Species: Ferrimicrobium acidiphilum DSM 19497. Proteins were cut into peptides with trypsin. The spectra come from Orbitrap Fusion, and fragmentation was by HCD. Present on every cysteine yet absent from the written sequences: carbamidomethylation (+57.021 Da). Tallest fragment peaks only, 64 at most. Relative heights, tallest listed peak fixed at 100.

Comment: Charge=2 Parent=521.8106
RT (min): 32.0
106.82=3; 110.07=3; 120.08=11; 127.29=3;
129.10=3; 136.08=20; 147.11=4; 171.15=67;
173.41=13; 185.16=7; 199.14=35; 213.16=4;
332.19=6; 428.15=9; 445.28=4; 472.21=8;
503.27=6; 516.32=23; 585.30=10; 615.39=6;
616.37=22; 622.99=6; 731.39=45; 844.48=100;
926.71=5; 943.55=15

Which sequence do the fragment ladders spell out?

With m/z 521.8106 and charge 2+, the precursor has a neutral mass of 1041.607 Da.

In the y series, reading runs from the C-terminus and begins at water plus a proton (19.018):
y1 147.11: +128.09 = K
y? 503.27: +356.16 = a stretch that the mass alone does not identify
y? 616.37: +113.10 = L/I
y? 731.39: +115.02 = D
y? 844.48: +113.09 = L/I
y? 943.55: +99.07 = V
Between the last y ion and the whole peptide (MH+): 99.06 = V

The steps fix VVLDL<gap 356.16>K, where a mass stands for residues that they leave open. Leu and Ile weigh the same, so both are written L.

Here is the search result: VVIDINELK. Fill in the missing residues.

- NEL: calculated 356.170, observed 356.16
Peptide mass: 1041.607 Da (calculated).

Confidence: 99%
Peaks accounted for: 129.10 [y1-H2O] | 147.11 [y1] | 171.15 [a2] | 185.16 [VI-CO internal] | 199.14 [b2] | 213.16 [VI internal] | 472.21 [DINE internal] | 503.27 [y4] | 616.37 [y5] | 731.39 [y6] | 844.48 [y7] | 943.55 [y8]